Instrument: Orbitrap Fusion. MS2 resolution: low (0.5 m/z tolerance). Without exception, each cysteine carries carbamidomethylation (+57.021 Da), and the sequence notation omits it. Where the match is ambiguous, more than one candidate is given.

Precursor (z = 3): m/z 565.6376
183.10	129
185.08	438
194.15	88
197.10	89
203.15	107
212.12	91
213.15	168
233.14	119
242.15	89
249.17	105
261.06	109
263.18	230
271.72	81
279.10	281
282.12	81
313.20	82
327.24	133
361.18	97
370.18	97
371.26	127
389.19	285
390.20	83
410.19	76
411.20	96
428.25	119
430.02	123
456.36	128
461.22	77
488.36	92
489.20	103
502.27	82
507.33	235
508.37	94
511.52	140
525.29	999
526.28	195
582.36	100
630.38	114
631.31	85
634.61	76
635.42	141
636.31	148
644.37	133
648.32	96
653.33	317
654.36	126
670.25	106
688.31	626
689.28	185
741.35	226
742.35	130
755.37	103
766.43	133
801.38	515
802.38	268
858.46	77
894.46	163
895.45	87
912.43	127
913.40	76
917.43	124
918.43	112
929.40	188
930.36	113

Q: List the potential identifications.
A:
- AGK(+8.01)PYQLQIYPNER(+10.01) (very high)

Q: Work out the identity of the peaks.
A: {"y1": 185.08, "b5(2+) or y4(2+)": 263.18, "b6(2+)": 327.24, "y3-H2O": 410.19, "y3-NH3": 411.20, "y3": 428.25, "y4 or b5": 525.29, "b11(2+)": 634.61, "b6-NH3": 636.31, "b6": 653.33, "b6 13C": 654.36, "y5-H2O": 670.25, "y5": 688.31, "y5 13C": 689.28, "b7": 766.43, "y6": 801.38, "y6 13C": 802.38, "b8": 894.46, "b8 13C": 895.45, "y7": 929.40, "y7 13C": 930.36}

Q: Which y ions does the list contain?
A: y1, y3, y5, y6 and y7.

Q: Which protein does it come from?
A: Dipeptidyl peptidase 9 (DPP9, Q86TI2), residues 826 to 839.